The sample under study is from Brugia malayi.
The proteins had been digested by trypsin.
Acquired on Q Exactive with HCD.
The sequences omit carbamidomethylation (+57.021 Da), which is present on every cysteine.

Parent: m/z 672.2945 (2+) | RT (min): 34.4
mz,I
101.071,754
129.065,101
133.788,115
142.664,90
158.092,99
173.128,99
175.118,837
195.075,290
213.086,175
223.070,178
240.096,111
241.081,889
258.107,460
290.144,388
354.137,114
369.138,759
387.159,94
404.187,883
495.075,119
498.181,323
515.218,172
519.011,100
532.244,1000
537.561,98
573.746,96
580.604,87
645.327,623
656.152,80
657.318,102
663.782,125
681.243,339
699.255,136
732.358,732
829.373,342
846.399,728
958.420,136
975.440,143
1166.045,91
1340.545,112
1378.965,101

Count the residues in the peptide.
It has 11 residues.

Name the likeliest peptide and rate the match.
[Gln->pyro-Glu]-QEQENSLQNDR - high

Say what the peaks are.
175.118 y1 +R | 290.144 y2 +D | 404.187 y3 +N | 532.244 y4 +Q | 645.327 y5 +L | 732.358 y6 +S | 846.399 y7 +N | 975.440 y8 +E | 241.081 b2 +[Gln->pyro-Glu]-QE | 369.138 b3 +Q | 498.181 b4 +E | 699.255 b6 +NS | 158.092 y1-NH3 | 387.159 y3-NH3 | 515.218 y4-NH3 | 829.373 y7-NH3 | 958.420 y8-NH3 | 223.070 b2-H2O | 681.243 b6-H2O | 213.086 a2 | 663.782 p-NH3++ | 240.096 internal-EQ-H2O | 258.107 internal-EQ | 101.071 Imm-Q

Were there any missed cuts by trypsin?
It has none.

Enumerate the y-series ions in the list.
y1, y2, y3, y4, y5, y6, y7 and y8.

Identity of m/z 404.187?
It is y3 at m/z 404.187: the last 3 residues (NDR), charge 1+.